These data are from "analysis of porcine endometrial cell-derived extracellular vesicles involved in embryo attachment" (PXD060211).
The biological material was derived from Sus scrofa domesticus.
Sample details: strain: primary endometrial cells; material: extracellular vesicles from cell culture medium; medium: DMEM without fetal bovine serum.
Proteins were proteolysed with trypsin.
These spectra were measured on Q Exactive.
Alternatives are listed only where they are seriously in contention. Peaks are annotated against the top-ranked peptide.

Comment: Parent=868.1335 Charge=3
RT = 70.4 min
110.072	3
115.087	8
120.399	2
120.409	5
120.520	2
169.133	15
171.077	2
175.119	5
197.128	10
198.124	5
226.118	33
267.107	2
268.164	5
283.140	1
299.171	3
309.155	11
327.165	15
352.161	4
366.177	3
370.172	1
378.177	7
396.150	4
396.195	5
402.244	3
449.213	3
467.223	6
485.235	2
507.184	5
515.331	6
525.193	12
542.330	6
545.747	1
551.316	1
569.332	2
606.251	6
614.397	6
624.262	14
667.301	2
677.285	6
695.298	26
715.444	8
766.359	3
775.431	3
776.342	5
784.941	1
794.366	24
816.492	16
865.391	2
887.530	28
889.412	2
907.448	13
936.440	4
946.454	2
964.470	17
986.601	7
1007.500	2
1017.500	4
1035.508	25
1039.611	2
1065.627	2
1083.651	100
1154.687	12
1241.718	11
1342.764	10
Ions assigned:
m/z 175.119: y1+
m/z 402.244: y3+
m/z 515.331: y4+
m/z 614.397: y5+
m/z 715.444: y6+
m/z 816.492: y7+
m/z 887.530: y8+
m/z 986.601: y9+
m/z 1083.651: y10+
m/z 542.330: y10++
m/z 1154.687: y11+
m/z 1241.718: y12+
m/z 1342.764: y13+
m/z 396.150: b3+
m/z 525.193: b4+
m/z 624.262: b5+
m/z 695.298: b6+
m/z 794.366: b7+
m/z 907.448: b8+
m/z 964.470: b9+
m/z 1035.508: b10+
m/z 569.332: y11-NH3++
m/z 775.431: y15-H2O++
m/z 507.184: b4-H2O+
m/z 606.251: b5-H2O+
m/z 677.285: b6-H2O+
m/z 946.454: b9-H2O+
m/z 1017.500: b10-H2O+
m/z 667.301: a6+
m/z 169.133: PV-CO internal
m/z 197.128: PV internal
m/z 198.124: PQ-CO internal
m/z 226.118: PQ internal
m/z 267.107: EH internal
m/z 268.164: APV internal
m/z 309.155: PQT-H2O internal
m/z 327.165: PQT internal
m/z 366.177: HEV internal
m/z 485.235: PQTSA internal
m/z 110.072: imm. H
Match: EEHEVAVLGAPQTSAPVATTVINIR
Probability correct: 0.99
Mods: none
Precursor mass error: +0.9 ppm
Cleavages seen: 20 of 24
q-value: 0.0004
Organism: Sus scrofa
Observed mass: 2601.379 Da
Order not shown by the fragments: E1-H3, P11-Q12, N23-I24